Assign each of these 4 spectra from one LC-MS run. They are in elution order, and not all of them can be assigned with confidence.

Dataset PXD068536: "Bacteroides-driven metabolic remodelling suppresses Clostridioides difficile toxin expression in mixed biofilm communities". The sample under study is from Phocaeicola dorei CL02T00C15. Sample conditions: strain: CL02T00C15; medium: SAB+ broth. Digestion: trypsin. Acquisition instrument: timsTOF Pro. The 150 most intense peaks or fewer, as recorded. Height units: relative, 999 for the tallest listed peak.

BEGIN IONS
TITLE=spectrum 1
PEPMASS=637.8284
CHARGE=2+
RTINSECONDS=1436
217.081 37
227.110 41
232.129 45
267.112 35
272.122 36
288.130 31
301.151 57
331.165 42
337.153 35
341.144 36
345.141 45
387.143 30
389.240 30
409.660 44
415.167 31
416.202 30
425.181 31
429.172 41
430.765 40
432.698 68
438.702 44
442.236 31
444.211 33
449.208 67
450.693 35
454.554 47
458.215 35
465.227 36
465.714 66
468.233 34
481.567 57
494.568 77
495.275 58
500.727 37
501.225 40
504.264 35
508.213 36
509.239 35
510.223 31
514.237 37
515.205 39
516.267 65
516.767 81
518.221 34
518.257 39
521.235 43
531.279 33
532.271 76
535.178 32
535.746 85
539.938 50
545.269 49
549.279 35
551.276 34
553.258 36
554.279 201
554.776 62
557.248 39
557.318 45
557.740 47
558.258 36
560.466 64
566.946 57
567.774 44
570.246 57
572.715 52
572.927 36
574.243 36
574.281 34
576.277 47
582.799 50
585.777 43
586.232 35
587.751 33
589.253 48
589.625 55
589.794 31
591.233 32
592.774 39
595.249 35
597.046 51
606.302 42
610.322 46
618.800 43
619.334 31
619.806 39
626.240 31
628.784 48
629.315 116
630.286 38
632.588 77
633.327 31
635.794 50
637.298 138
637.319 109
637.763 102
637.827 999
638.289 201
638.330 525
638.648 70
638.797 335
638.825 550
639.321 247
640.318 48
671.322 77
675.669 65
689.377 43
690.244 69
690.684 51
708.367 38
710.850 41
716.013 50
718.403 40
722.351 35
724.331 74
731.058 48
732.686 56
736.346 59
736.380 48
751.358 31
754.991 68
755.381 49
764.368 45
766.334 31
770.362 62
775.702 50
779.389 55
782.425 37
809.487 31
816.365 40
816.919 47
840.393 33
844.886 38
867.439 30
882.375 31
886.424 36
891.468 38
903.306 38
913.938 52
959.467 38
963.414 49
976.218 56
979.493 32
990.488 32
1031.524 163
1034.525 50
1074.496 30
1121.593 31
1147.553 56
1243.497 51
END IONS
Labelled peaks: 504.264 is y4, 718.403 is y6, 1031.524 is y9, 516.267 is y9^2, 557.248 is b5, 629.315 is precursor-NH3^2, 637.827 is precursor^2, 516.767 is y9^2 13C, 638.330 is precursor^2 13C
Suggested sequence: KDPSELTVEEK, 0.60

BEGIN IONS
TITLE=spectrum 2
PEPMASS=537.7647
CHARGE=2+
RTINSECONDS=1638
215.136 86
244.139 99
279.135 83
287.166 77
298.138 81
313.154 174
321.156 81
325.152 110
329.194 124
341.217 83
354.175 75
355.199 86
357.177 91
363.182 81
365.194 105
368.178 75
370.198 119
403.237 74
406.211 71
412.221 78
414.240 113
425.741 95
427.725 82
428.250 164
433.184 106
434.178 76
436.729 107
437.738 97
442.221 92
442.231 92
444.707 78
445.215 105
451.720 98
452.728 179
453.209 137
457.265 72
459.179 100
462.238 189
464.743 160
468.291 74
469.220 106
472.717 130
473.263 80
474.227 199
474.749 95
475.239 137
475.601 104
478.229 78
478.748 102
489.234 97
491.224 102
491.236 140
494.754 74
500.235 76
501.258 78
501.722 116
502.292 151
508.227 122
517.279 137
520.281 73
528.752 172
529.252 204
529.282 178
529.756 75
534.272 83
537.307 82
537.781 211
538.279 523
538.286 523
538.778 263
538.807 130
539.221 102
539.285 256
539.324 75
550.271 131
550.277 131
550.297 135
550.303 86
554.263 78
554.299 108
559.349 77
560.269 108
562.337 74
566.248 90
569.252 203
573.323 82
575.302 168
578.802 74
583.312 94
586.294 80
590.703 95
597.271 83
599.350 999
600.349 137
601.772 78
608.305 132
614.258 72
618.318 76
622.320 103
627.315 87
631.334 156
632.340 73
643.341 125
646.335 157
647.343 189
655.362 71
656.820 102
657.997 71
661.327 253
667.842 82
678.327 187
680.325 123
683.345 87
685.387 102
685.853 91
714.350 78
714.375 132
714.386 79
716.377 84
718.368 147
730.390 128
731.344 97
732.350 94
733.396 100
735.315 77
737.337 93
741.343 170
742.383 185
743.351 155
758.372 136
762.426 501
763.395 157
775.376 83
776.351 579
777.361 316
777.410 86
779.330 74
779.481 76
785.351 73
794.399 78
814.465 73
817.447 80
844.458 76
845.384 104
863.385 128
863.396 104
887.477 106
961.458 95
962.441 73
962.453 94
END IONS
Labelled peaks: 329.194 is y3, 575.302 is y5, 646.335 is y6, 775.376 is y7, 500.235 is b5, 528.752 is precursor-H2O^2, 529.252 is precursor-NH3^2, 529.756 is precursor-NH3^2 13C
Suggested sequence: ADIEAVM(+15.99)PGR, 0.90
Error: -2.5 ppm
Cleavages seen: 4 of 9

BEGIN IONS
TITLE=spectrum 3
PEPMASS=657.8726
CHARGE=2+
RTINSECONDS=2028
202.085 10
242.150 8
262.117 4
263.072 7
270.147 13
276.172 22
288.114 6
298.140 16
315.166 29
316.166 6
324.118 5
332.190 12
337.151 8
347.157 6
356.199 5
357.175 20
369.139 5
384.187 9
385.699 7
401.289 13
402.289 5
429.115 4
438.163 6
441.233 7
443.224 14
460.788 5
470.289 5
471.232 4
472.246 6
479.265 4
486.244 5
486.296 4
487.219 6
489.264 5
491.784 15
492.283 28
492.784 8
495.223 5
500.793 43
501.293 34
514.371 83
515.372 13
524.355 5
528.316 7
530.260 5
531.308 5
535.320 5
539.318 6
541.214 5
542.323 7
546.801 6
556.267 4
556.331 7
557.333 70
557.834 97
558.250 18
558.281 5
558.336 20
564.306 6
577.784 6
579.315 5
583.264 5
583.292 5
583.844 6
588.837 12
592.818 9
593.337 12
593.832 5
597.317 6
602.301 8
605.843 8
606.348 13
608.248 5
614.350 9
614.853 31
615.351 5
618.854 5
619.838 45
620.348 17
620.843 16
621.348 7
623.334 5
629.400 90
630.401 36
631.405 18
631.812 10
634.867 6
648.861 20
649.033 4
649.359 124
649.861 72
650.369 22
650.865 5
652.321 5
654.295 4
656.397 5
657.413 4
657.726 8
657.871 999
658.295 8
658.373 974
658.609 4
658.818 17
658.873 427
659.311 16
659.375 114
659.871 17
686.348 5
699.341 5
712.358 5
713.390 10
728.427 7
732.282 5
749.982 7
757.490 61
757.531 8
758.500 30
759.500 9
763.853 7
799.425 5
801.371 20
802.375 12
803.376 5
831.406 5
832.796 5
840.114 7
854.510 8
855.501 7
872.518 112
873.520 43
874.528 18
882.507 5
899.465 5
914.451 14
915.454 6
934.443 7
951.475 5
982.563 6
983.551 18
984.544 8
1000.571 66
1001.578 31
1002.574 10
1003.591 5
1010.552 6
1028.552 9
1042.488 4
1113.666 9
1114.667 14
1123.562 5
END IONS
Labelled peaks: 401.289 is y3, 514.371 is y4, 629.400 is y5, 757.490 is y6, 872.518 is y7, 1000.571 is y8, 500.793 is y8^2, 1113.666 is y9, 557.333 is y9^2, 614.350 is y10^2, 202.085 is b2, 315.166 is b3, 443.224 is b4, 558.250 is b5, 686.348 is b6, 801.371 is b7, 914.451 is b8, 854.510 is y7-H2O, 855.501 is y7-NH3, 982.563 is y8-H2O, 983.551 is y8-NH3, 491.784 is y8-H2O^2, 492.283 is y8-NH3^2, 605.843 is y10-NH3^2, 298.140 is b3-NH3, 541.214 is b5-NH3, 648.861 is precursor-H2O^2, 649.359 is precursor-NH3^2, 657.871 is precursor^2, 242.150 is int LQ, 357.175 is int LQD, 316.166 is b3 13C, 402.289 is y3 13C, 492.784 is y8-NH3^2 13C, 501.293 is y8^2 13C, 515.372 is y4 13C, 557.834 is y9^2 13C, 558.336 is y9^2 13C2, 630.401 is y5 13C, 631.405 is y5 13C2, 649.861 is precursor-NH3^2 13C, 650.369 is precursor-NH3^2 13C2, 650.865 is precursor-NH3^2 13C3, 658.373 is precursor^2 13C, 658.873 is precursor^2 13C2, 659.375 is precursor^2 13C3, 758.500 is y6 13C, 759.500 is y6 13C2, 802.375 is b7 13C, 803.376 is b7 13C2, 873.520 is y7 13C, 874.528 is y7 13C2, 915.454 is b8 13C, 1001.578 is y8 13C, 1002.574 is y8 13C2
Suggested sequence: SNLQDKDLILR, 0.99
Error: +0.3 ppm
Cleavages seen: 8 of 10

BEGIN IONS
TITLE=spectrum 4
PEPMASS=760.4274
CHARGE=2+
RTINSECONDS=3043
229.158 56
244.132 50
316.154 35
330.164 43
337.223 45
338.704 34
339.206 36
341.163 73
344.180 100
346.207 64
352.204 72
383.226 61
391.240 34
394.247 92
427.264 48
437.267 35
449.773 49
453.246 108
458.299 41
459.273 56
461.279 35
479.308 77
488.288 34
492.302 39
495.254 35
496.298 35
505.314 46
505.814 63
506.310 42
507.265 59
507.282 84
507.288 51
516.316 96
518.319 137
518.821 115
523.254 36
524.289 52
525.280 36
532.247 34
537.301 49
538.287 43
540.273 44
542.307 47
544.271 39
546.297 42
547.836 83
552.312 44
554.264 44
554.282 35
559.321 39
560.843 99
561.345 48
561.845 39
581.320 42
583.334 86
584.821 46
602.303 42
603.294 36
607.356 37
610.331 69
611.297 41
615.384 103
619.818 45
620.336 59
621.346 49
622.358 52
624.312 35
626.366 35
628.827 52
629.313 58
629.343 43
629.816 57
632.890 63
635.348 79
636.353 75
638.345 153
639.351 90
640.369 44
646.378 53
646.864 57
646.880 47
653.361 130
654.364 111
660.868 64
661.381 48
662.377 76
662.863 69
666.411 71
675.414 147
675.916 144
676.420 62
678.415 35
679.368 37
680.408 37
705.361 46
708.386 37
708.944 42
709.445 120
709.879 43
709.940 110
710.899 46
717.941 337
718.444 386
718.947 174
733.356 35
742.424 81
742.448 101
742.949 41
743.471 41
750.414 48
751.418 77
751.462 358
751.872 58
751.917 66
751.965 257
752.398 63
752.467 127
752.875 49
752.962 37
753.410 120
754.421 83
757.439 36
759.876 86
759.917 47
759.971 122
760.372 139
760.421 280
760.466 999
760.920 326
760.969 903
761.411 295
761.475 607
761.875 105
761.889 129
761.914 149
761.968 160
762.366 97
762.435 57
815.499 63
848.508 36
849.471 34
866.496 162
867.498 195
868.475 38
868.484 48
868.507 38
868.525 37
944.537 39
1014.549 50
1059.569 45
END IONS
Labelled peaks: 346.207 is y3, 516.316 is y5, 615.384 is y6, 815.499 is y8, 944.537 is y9, 1059.569 is y10, 461.279 is b4, 751.418 is precursor-H2O^2, 760.421 is precursor^2, 751.917 is precursor-H2O^2 13C, 760.920 is precursor^2 13C
Suggested sequence: ISLFDESIVGIQAK, 0.90
Error: +7.2 ppm
Cleavages seen: 6 of 13